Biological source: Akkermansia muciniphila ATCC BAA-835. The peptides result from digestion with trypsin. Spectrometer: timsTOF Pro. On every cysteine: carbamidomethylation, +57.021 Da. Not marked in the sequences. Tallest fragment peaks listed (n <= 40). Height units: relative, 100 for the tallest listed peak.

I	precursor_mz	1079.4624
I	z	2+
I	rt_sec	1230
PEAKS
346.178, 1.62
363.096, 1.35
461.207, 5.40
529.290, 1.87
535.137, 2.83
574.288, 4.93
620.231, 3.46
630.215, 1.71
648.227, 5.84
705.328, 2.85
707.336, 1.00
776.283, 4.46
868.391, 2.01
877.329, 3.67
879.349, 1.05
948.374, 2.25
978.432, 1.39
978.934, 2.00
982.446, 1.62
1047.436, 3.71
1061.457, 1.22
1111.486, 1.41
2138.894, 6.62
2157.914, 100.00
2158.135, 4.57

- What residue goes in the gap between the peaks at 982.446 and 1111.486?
  The interval measures 129.040 and matches glutamate (E), residue mass 129.043.

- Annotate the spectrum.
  [(346.178, "y3"), (363.096, "b3"), (461.207, "y4"), (535.137, "b5"), (574.288, "y5"), (620.231, "a6"), (630.215, "b6-18"), (648.227, "b6"), (705.328, "y6"), (776.283, "b7"), (868.391, "y7"), (877.329, "b8"), (948.374, "b9"), (978.432, "y17^2+"), (978.934, "y17^2+ 13C"), (982.446, "y8"), (1047.436, "b10"), (1111.486, "y9"), (2157.914, "prec")]

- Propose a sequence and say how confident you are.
  SDCN(deam)GLQTAVENYMLDNGR - 0.95

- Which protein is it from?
  Prepilin-type N-terminal cleavage/methylation domain-containing protein (Amuc_0745, B2UQ46), residues 50 to 68.

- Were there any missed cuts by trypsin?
  No missed cleavages.

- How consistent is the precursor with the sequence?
  Using the theoretical m/z of 1079.4624, one obtains an error of 0.0 ppm.

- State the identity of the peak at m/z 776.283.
  What appears at m/z 776.283 is b7, namely the first 7 residues (SDCNGLQ), charge 1+.